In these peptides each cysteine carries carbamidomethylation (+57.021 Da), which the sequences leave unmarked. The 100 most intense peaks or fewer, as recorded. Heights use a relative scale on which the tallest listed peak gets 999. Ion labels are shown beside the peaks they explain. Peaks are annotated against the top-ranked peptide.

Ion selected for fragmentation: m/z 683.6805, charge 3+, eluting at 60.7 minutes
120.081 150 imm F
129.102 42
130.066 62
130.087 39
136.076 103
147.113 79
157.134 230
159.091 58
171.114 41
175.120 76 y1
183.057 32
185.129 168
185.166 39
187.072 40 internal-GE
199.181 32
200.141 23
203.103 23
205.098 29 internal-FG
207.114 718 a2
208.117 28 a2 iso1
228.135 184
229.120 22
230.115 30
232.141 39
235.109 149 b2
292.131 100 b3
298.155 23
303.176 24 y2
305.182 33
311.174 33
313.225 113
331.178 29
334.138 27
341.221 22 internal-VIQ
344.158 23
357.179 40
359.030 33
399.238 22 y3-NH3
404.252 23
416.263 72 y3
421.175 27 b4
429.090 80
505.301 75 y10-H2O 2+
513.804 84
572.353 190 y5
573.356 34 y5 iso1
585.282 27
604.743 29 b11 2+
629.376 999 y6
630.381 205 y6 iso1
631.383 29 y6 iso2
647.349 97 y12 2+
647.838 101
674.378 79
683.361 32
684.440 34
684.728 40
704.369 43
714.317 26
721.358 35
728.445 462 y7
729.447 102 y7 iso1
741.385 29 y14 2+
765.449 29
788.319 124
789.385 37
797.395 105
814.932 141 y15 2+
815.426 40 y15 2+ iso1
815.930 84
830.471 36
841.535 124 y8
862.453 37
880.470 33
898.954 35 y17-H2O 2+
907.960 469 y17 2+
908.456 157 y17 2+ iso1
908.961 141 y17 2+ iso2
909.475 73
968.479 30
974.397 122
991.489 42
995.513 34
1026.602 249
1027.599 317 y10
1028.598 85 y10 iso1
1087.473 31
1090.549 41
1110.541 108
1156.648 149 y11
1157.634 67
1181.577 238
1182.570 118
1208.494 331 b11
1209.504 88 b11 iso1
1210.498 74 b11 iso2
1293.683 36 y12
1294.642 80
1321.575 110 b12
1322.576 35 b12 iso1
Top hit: SFGEFSTHEGEIVGGVIQR
Estimated confidence: 0.90
Formula: C90H137N25O30 | Theoretical neutral mass: 2047.9963 Da | Matched intensity: 61% | Bond coverage: 14 of 18 | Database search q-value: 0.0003 | Precursor neutral mass: 2048.020 Da | Order taken from the database: S1-F2, S6-T7, G10-E11, G15-V16

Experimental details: Proteins were subjected to digestion with trypsin. Peptides were fragmented with HCD and the spectra were recorded on Q Exactive.